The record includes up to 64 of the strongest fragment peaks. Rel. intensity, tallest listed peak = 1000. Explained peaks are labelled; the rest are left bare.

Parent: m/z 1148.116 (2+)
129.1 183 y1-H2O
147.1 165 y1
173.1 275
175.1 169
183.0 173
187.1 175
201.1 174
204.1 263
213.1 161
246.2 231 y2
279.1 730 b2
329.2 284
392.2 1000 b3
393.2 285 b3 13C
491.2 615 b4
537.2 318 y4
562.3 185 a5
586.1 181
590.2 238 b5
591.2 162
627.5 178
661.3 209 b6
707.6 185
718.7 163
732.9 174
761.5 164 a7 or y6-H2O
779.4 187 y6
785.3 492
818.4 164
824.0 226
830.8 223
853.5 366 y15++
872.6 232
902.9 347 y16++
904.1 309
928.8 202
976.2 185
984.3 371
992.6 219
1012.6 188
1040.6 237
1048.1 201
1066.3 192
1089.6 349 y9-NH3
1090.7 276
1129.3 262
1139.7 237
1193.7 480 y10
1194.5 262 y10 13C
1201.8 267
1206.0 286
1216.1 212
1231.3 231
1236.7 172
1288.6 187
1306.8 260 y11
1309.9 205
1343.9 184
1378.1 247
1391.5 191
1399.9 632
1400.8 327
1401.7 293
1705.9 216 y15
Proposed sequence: DYLVVAQEALSAQKEIYQVK
Chance of being right: 99%
Molecular formula: C104H167N25O33
Backbone bonds with an ion: 11 of 19
Organism: Mus musculus
Observed mass: 2294.217 Da

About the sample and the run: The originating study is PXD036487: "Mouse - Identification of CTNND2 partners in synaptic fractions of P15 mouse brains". The sample was obtained from Mus musculus. The study seeks binding partners of the synaptic protein CTNND2 (delta-catenin) in developing synapses. Synaptic membrane fractions from postnatal day 15 mouse brains were immunoprecipitated with an anti-CTNND2 antibody or control rabbit IgG, and the bound proteins were identified by LC-MS/MS. The sample: strain: Swiss; material: brain synaptic membrane fraction; time: postnatal day 15. Protein cleavage by trypsin. MS instrument: Orbitrap Fusion | fragmentation: HCD. Fragment tolerance: 0.5 m/z.